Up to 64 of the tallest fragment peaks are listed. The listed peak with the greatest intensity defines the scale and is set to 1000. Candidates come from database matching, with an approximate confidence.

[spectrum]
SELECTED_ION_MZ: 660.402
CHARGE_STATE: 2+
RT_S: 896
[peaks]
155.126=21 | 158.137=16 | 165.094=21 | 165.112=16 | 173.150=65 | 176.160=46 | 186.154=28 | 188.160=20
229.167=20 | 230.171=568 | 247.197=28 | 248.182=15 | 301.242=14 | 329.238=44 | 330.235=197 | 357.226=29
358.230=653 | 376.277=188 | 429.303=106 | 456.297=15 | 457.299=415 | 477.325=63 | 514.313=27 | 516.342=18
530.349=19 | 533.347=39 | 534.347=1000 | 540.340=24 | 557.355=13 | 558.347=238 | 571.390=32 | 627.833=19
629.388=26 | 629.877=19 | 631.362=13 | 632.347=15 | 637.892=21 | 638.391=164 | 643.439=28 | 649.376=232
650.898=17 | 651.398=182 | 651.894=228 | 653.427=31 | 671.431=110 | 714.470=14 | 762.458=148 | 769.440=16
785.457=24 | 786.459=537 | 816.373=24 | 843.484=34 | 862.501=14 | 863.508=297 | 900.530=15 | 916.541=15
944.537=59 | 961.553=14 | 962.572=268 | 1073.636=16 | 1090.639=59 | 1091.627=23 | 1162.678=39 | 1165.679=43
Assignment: (tmt)-QVTLDGTK(tmt)
Estimated confidence: confident
Alternative assignments: n/a
Molecular formula: C52[13C]8H104N12[15N]2O18
Monoisotopic mass: 1318.7862 Da
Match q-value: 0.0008
Protein: Pherophorin domain-containing protein (CHLRE_17g710300v5, A0A2K3CPL3)
Organism: Chlamydomonas reinhardtii
Neutral mass: 1318.789 Da
Fragment assignments: 230.171 = tag ion, 330.235 = a1, 358.230 = b1, 376.277 = y1, 429.303 = a2, 457.299 = b2, 477.325 = y2, 516.342 = y3-H2O, 530.349 = a3, 534.347 = y3, 540.340 = b3-H2O, 558.347 = b3, 631.362 = y4-H2O, 632.347 = y4-NH3, 643.439 = a4, 649.376 = y4, 651.398 = precursor-H2O^2, 651.894 = precursor-NH3^2, 653.427 = b4-H2O, 671.431 = b4, 762.458 = y5, 769.440 = b5-NH3, 786.459 = b5, 843.484 = b6, 863.508 = y6, 944.537 = b7, 962.572 = y7

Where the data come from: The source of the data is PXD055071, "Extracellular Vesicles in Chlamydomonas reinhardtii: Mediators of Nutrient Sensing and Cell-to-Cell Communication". In terms of species, the sample is from Chlamydomonas reinhardtii. Recorded for this sample: material: extracellular vesicles from culture medium. Proteolytic enzyme: trypsin. Setup: Orbitrap Fusion, HCD.